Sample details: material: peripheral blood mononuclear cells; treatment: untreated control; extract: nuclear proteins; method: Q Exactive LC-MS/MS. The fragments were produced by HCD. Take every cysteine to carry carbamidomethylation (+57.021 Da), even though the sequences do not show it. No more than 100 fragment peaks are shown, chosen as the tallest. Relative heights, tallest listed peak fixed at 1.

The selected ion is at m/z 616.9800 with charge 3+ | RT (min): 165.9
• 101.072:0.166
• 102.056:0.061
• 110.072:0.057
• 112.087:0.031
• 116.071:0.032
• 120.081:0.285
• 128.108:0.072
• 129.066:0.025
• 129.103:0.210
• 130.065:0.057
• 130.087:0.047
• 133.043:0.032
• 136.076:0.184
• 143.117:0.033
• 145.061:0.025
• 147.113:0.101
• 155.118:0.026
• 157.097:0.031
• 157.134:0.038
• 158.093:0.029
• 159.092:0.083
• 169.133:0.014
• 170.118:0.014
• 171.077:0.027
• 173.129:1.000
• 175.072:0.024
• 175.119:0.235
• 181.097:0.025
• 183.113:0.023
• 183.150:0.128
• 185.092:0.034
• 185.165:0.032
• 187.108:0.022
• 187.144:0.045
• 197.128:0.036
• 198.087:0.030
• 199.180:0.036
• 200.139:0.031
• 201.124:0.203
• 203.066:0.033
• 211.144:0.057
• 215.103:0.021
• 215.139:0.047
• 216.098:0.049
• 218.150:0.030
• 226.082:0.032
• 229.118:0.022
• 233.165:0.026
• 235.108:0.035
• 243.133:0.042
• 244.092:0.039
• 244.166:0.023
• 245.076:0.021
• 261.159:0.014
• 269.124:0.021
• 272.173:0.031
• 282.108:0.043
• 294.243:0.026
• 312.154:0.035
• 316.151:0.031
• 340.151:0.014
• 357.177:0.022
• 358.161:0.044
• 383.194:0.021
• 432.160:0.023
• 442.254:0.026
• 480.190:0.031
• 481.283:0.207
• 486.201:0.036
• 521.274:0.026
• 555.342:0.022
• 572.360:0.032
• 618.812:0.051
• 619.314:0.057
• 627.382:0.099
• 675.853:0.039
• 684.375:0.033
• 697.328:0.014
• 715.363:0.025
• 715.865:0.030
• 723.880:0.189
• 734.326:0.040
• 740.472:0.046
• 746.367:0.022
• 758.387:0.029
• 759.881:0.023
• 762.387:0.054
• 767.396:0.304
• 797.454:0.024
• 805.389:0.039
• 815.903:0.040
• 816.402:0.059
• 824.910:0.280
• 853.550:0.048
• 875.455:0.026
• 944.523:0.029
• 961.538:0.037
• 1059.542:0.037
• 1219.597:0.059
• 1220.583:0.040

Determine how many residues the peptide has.
Residues: 15.

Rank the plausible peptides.
TVDSPICDFLELQRR
Probability correct: 99%
Also possible: n/a

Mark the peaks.
101.072 imm(Q) | 102.056 imm(E) | 112.087 imm(R-NH3) | 120.081 imm(F) | 133.043 imm(C(cam)) | 157.097 int. SP-CO | 158.093 y1-NH3 | 173.129 a2 | 175.072 int. DS-CO | 175.119 y1 | 183.113 b2-H2O | 183.150 int. PI-CO | 185.092 int. SP | 187.108 int. VD-CO | 201.124 b2 | 203.066 int. DS | 211.144 int. PI | 215.103 int. VD | 215.139 int. LE-CO | 233.165 int. FL-CO | 243.133 int. LE | 261.159 int. FL | 316.151 b3 | 442.254 y3-NH3 | 481.283 y7++ | 486.201 int. PICD | 555.342 y4-NH3 | 572.360 y4 | 618.812 y9++ | 619.314 y9++ 13C | 684.375 y5-NH3 | 715.363 y11-NH3++ | 715.865 y11-NH3++ 13C | 723.880 y11++ | 758.387 y12-H2O++ | 767.396 y12++ | 815.903 y13-H2O++ | 816.402 y13-NH3++ | 824.910 y13++ | 1219.597 y9-NH3

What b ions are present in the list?
b2 and b3.

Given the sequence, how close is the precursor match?
Calculated m/z 616.9806 implies an error of -1.0 ppm.